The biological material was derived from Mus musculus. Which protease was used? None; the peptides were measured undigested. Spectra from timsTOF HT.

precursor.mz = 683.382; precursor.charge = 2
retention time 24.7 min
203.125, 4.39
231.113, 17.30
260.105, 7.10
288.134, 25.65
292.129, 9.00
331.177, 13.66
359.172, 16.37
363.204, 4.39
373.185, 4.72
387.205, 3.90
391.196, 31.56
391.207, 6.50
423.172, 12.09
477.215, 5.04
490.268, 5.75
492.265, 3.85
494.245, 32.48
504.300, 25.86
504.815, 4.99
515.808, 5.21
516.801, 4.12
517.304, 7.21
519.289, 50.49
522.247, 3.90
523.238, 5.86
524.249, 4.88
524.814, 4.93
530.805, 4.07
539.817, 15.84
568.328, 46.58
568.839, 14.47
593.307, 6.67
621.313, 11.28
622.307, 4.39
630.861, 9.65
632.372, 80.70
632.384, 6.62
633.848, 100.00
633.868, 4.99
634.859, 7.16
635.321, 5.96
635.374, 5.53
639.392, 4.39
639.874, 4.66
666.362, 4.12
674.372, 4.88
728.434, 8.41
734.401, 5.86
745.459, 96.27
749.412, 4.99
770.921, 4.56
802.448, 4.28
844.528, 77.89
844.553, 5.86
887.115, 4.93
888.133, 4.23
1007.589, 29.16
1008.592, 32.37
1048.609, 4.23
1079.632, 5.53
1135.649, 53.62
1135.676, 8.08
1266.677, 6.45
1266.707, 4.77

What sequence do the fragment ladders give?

Precursor: m/z 683.382; charge: 2+; neutral mass: 1364.749 Da.

From the C-terminus, the y series, with water plus one proton (19.018) as its origin:
y(n) 391.196: +372.178 = maybe W + W
y(n) 519.289: +128.093 = K
y(n) 632.372: +113.083 = L/I
y(n) 745.459: +113.087 = L/I
y(n) 844.528: +99.069 = V
y(n) 1007.589: +163.061 = Y
y(n) 1135.649: +128.060 = a gap that fits Q, or A + G (order open)
y(n) 1266.677: +131.028 = M
The last y ion falls 99.08 short of MH+, which corresponds to V

From a start of one proton (1.007), the b ions read from the N-terminal end:
b2 231.113: +230.106 = a gap that fits E + T, or M + V (order open)
b3 288.134: +57.021 = G
b4 359.172: +71.038 = A
b6 621.313: +262.141 = a gap that fits V + Y (order open)

What the steps support is VMGAYVLLK<gap 372.178>; they leave the rest open. L is written for L/I.

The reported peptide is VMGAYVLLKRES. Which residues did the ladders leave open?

RES weighs 372.176, for the gap of 372.178.
Calculated mass 1364.749 Da; observed 1364.749 Da.

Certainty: very high
Fragment matches: a2 at 203.125, b2 at 231.113, MGA internal at 260.105, b3 at 288.134, GAY internal at 292.129, b4 at 359.172, y3-H2O at 373.185, y3 at 391.196, MGAY internal at 423.172, y8(2+) at 504.300, y4 at 519.289, y9-H2O(2+) at 530.805, y9(2+) at 539.817, y10(2+) at 568.328, b6 at 621.313, b11(2+) at 630.861, y5 at 632.372, y11(2+) at 633.848, precursor-H2O(2+) at 674.372, y6-NH3 at 728.434, y6 at 745.459, y7 at 844.528, y8 at 1007.589, y8 iso1 at 1008.592, y10 at 1135.649, y11 at 1266.677